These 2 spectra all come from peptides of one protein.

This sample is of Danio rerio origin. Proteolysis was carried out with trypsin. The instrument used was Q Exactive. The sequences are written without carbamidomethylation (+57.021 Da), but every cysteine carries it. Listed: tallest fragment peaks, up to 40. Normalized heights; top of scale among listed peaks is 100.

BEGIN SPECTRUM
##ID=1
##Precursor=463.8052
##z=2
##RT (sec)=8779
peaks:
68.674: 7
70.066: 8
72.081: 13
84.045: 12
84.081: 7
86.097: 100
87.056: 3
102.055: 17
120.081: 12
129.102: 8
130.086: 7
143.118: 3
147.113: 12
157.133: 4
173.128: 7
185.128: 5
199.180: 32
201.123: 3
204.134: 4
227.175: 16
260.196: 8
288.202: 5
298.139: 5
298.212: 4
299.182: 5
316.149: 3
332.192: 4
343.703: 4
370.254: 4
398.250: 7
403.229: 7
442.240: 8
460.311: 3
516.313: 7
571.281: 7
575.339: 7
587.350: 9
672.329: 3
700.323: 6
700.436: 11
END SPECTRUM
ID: LLLALAQGK
ID confidence: 99%
Fragment assignments:
immonium Q-NH3 84.045
immonium K-NH3 84.081
immonium L/I 86.097
y1-H2O 129.102
y1-NH3 130.086
y1 147.113
LA-CO internal 157.133
LA internal 185.128
a2 199.180
y2 204.134
b2 227.175
LLA internal 298.212
y3 332.192
y4 403.229
y5 516.313
y6 587.350
y7 700.436

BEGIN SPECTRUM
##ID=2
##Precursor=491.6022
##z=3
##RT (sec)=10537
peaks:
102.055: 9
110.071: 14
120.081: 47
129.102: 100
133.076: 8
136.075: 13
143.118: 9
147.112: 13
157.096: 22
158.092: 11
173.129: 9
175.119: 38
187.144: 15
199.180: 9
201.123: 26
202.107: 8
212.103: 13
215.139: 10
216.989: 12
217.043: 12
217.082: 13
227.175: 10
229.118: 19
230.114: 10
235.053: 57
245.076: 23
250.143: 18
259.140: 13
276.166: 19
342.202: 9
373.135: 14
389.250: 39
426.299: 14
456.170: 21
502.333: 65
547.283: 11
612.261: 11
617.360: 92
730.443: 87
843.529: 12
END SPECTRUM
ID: GVDEQTIIDILTR
ID confidence: 99%
Fragment assignments:
immonium E 102.055
a2 129.102
b2 157.096
y1-NH3 158.092
y1 175.119
TI-CO internal 187.144
II-CO internal 199.180
ID-CO internal 201.123
QT-H2O internal 212.103
TI internal 215.139
DE-CO internal 217.082
II internal 227.175
ID internal 229.118
QT internal 230.114
DE internal 245.076
y2-NH3 259.140
y2 276.166
IID internal 342.202
DEQ internal 373.135
y3 389.250
y4 502.333
b6-H2O 612.261
y5 617.360
y6 730.443
y7 843.529

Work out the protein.
Annexin (anxa2b, A8E5G1).

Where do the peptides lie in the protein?
GVDEQTIIDILTR (49-61), LLLALAQGK (169-177).

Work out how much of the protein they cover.
7%, that is 22 of 338 residues.